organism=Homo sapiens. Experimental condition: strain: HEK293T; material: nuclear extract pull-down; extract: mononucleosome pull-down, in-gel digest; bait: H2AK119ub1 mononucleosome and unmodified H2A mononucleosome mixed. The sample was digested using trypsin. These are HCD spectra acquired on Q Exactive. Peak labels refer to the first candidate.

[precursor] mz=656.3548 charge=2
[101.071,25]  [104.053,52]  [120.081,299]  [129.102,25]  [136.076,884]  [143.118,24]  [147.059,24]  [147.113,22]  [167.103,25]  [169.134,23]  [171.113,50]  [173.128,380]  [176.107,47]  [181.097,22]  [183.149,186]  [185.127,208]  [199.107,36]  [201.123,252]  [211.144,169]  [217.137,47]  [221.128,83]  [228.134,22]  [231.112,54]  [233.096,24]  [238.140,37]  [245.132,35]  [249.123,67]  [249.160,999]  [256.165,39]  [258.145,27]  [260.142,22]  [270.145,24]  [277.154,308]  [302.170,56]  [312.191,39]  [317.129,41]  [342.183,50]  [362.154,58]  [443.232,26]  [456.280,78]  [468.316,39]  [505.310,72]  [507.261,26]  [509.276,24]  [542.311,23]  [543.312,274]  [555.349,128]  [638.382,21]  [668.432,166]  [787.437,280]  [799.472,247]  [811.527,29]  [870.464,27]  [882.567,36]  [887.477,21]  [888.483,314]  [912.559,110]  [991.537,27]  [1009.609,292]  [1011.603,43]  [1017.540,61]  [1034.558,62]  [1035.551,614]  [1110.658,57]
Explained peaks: y1 +R(+10) 185.127; y2 +A 256.165; y4 +SL 456.280; y5 +S 543.312; y7 +ML 787.437; y8 +T 888.483; y9 +F 1035.551; b2 +YI 277.154; y6-H2O 638.382; y9-H2O 1017.540; y9-H2O(2+) 509.276; b4-H2O 507.261; a2 249.160; internal LS-CO 173.128; internal LS 201.123; internal ML-CO 217.137; internal FT-CO 221.128; internal FT-H2O 231.112; internal TM 233.096; internal ML 245.132; internal FT 249.123; imm M 104.053; imm F 120.081; imm Y 136.076
Assignment: YIFTMLSSLAR(+10)
Confidence: 99%
PTMs: a heavy SILAC label on R11
Matched intensity: 69%
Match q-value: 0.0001
Protein match: DNA topoisomerase 2-alpha (TOP2A, P11388)
Species: Homo sapiens
Neutral mass: 1310.695 Da
Residues the ladder does not order: Y1-I2, M5-L6, S8-L9